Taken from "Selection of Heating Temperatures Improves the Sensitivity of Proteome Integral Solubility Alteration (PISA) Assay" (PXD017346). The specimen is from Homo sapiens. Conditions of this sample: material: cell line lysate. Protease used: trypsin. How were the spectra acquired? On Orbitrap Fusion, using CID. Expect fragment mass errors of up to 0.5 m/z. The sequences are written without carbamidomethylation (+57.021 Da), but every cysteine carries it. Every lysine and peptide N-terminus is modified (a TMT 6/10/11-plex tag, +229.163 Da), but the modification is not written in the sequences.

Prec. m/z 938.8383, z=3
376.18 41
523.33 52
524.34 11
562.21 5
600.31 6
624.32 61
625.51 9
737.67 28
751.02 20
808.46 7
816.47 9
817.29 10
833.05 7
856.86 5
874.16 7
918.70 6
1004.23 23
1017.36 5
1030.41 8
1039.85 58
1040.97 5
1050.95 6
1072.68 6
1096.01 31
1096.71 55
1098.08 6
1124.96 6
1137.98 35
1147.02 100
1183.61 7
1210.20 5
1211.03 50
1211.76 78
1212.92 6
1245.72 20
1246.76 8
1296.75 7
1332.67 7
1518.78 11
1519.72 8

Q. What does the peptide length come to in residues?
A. 22 amino acid residues.

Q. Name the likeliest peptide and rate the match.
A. GSLLGCSIDISSVLDMEAITFK 99%

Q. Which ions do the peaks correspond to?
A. 376.18 = y1; 523.33 = y2; 524.34 = y2 13C; 600.31 = b4; 624.32 = y3; 625.51 = y3 13C; 737.67 = y4; 751.02 = b13-H2O²⁺; 808.46 = y5; 816.47 = b14²⁺; 817.29 = b6; 833.05 = y13-H2O²⁺; 874.16 = b15²⁺; 1004.23 = b17²⁺; 1017.36 = b8; 1030.41 = b18-H2O²⁺; 1039.85 = b18²⁺; 1096.01 = b19²⁺; 1147.02 = b20²⁺; 1183.61 = y8; 1211.03 = b21-H2O²⁺; 1245.72 = b10; 1246.76 = b10 13C; 1296.75 = y9; 1332.67 = b11; 1518.78 = b13; 1519.72 = b13 13C